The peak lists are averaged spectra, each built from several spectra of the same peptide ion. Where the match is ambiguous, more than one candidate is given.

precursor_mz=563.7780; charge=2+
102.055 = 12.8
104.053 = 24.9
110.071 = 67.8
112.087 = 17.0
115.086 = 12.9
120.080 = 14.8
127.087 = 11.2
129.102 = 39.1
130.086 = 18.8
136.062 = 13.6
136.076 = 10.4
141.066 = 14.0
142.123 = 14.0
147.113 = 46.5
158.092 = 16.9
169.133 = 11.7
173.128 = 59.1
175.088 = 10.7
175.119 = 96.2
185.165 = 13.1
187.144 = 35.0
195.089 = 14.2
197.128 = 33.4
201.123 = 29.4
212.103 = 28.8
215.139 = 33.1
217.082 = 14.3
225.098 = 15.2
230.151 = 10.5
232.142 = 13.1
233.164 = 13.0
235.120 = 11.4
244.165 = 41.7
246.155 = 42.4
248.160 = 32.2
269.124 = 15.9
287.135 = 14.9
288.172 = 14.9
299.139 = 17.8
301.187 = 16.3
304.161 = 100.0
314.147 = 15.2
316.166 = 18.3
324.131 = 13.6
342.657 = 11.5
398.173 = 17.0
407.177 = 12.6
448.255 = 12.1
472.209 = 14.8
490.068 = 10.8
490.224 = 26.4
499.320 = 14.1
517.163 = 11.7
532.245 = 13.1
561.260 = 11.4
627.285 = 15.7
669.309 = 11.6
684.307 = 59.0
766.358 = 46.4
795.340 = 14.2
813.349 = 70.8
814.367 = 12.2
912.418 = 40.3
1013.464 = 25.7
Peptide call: [Methyl]-VTVEGHADER
Assignment confidence: near certain, 99%
Elemental formula: C46H75N15O18
Species: Escherichia coli
Stretches of unproven order: A7-D8
Peak identities: y1 at 175.119; y2 at 304.161; y4 at 490.224; y5 at 627.285; y5 2+ at 314.147; y6 at 684.307; y6 2+ at 342.657; y7 at 813.349; y7 2+ at 407.177; y8 at 912.418; y9 at 1013.464; b2 at 215.139; y1-NH3 at 158.092; y2-NH3 at 287.135; y4-H2O at 472.209; y7-H2O at 795.340; y7-H2O 2+ at 398.173; b2-H2O at 197.128; a2 at 187.144; internal TV-CO at 173.128; internal GH at 195.089; internal TV at 201.123; internal EGH at 324.131; immonium E at 102.055; immonium H at 110.071; immonium R-NH3 at 112.087

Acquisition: Organism of origin: Escherichia coli. Spectra were acquired by HCD fragmentation.